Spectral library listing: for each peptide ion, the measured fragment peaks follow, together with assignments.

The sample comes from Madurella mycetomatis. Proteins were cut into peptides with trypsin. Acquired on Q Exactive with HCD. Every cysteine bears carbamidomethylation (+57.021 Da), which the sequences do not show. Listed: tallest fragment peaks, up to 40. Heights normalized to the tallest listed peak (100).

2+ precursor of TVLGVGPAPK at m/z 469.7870
MZ:143.117; h:2
MZ:147.113; h:8; ann:y(1)
MZ:155.081; h:5; ann:int. GP
MZ:155.118; h:3
MZ:158.092; h:4
MZ:169.097; h:3; ann:int. PA
MZ:173.128; h:100; ann:a(2)
MZ:175.119; h:9
MZ:183.113; h:2; ann:b(2)-H2O
MZ:185.165; h:3
MZ:193.097; h:6
MZ:197.129; h:3
MZ:201.123; h:28; ann:b(2)
MZ:201.140; h:2
MZ:209.128; h:2
MZ:226.118; h:6; ann:int. GPA
MZ:226.155; h:11; ann:y(2)-H2O
MZ:229.118; h:2
MZ:244.165; h:47; ann:y(2)
MZ:246.179; h:2
MZ:251.150; h:2
MZ:254.150; h:3; ann:int. VGP
MZ:255.147; h:2
MZ:283.140; h:2
MZ:297.192; h:3; ann:y(3)-H2O
MZ:315.203; h:3; ann:y(3)
MZ:327.202; h:2; ann:int. LGVG
MZ:344.145; h:2
MZ:354.214; h:7
MZ:360.104; h:4
MZ:376.192; h:3
MZ:382.210; h:4
MZ:396.223; h:2
MZ:412.254; h:9; ann:y(4)
MZ:467.298; h:7
MZ:477.282; h:5
MZ:495.292; h:5
MZ:568.345; h:8; ann:y(6)
MZ:625.369; h:29; ann:y(7)
MZ:738.450; h:37; ann:y(8)
Match probability: 0.99

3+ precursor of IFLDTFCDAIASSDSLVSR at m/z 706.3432
MZ:147.113; h:11
MZ:155.082; h:10
MZ:159.091; h:14
MZ:175.118; h:16; ann:y(1)
MZ:187.144; h:24
MZ:197.128; h:15
MZ:199.180; h:25
MZ:201.123; h:31; ann:int. SL
MZ:202.950; h:11
MZ:211.144; h:13
MZ:215.140; h:12
MZ:217.082; h:20; ann:int. DT
MZ:229.116; h:20
MZ:233.164; h:39; ann:a(2)
MZ:261.160; h:36; ann:b(2)
MZ:361.220; h:33; ann:y(3)
MZ:443.410; h:15
MZ:459.222; h:14
MZ:464.223; h:15
MZ:474.304; h:18; ann:y(4)
MZ:489.496; h:14
MZ:506.169; h:17
MZ:559.295; h:16
MZ:561.337; h:70; ann:y(5)
MZ:562.332; h:24
MZ:676.366; h:31; ann:y(6)
MZ:712.351; h:17
MZ:763.399; h:34; ann:y(7)
MZ:850.426; h:96; ann:y(8)
MZ:921.467; h:100; ann:y(9)
MZ:987.465; h:19
MZ:1166.569; h:19
MZ:2179.660; h:21
Match probability: 0.99